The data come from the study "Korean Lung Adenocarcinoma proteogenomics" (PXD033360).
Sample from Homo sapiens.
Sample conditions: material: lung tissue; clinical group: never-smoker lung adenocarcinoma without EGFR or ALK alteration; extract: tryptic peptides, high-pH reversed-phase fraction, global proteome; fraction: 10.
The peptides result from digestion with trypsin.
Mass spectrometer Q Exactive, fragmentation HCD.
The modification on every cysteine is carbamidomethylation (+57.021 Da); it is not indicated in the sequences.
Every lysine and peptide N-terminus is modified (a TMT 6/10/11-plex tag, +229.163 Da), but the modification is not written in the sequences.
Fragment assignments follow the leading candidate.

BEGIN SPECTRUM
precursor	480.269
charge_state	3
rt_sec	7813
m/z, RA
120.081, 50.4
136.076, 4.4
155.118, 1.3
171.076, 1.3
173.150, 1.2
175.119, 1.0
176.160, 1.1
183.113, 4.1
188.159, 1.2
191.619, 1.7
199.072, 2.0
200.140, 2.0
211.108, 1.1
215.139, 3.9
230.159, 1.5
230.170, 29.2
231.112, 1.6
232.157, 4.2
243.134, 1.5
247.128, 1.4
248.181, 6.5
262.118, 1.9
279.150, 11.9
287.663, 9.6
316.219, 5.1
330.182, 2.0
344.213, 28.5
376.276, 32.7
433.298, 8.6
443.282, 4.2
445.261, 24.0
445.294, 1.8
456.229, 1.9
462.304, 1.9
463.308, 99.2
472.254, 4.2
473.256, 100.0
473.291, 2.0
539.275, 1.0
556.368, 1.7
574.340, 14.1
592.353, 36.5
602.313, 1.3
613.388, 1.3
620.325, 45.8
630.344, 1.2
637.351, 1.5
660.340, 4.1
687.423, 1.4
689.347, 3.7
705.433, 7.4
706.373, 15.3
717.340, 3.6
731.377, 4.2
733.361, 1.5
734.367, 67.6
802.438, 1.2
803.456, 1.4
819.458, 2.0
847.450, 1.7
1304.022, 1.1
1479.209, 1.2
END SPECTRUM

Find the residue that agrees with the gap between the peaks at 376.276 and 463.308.
Taking the difference yields 87.032, in agreement with serine (S), residue mass 87.032.

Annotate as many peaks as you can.
| m/z | ion |
|---|---|
| 376.276 | y(1) |
| 463.308 | y(2) |
| 232.157 | y(2)++ |
| 592.353 | y(3) |
| 705.433 | y(4) |
| 344.213 | b(1) |
| 473.256 | b(2) |
| 620.325 | b(3) |
| 734.367 | b(4) |
| 847.450 | b(5) |
| 445.294 | y(2)-H2O |
| 574.340 | y(3)-H2O |
| 687.423 | y(4)-H2O |
| 456.229 | b(2)-NH3 |
| 602.313 | b(3)-H2O |
| 717.340 | b(4)-NH3 |
| 316.219 | a(1) |
| 445.261 | a(2) |
| 706.373 | a(4) |
| 819.458 | a(5) |
| 215.139 | LE-CO internal |
| 243.134 | LE internal |
| 262.118 | FN internal |
| 120.081 | imm(F) |
| 230.170 | tag ion |

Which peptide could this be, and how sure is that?
NEFNLESK, 0.99